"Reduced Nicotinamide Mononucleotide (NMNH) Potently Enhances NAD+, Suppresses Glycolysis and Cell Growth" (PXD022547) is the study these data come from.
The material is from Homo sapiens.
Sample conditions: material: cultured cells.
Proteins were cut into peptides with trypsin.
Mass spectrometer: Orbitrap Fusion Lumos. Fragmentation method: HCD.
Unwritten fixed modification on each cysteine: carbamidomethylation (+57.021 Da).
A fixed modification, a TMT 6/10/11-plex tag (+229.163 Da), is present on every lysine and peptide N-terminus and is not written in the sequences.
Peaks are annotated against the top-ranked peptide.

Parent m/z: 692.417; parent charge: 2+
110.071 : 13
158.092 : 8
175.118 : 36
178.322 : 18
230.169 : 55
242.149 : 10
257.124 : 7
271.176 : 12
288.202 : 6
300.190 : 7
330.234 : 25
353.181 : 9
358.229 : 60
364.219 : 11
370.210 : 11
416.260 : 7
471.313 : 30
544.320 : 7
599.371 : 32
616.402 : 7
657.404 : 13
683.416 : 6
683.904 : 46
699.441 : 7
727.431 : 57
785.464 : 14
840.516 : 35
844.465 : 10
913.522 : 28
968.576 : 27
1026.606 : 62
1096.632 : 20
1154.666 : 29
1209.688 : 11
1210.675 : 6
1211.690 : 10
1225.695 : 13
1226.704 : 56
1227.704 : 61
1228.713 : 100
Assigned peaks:
| m/z | ion |
|---|---|
| 175.118 | y1 +R |
| 288.202 | y2 +L |
| 416.260 | y3 +Q |
| 544.320 | y4 +Q |
| 657.404 | y5 +L |
| 785.464 | y6 +Q |
| 913.522 | y7 +Q |
| 1026.606 | y8 +L |
| 358.229 | b1 +Q |
| 471.313 | b2 +L |
| 599.371 | b3 +Q |
| 727.431 | b4 +Q |
| 840.516 | b5 +L |
| 968.576 | b6 +Q |
| 1096.632 | b7 +Q |
| 158.092 | y1-NH3 |
| 271.176 | y2-NH3 |
| 330.234 | a1 |
| 699.441 | a4 |
| 683.416 | p-H2O 2+ |
| 683.904 | p-NH3 2+ |
| 242.149 | int(LQ) |
| 257.124 | int(QQ) |
| 370.210 | int(LQQ) |
| 230.169 | whole tag |
Ranked matches:
- QLQQLQQLR (0.99)
PTMs: only the fixed ones; Chemical formula: C57[13C]4H107N18[15N]O17; Intensity explained: 63%; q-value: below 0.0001; From protein: U4/U6.U5 tri-snRNP-associated protein 1 (SART1, O43290); Residues: 511-519; Species: Homo sapiens; Neutral mass: 1382.819 Da; Order not fixed by the main ion series: none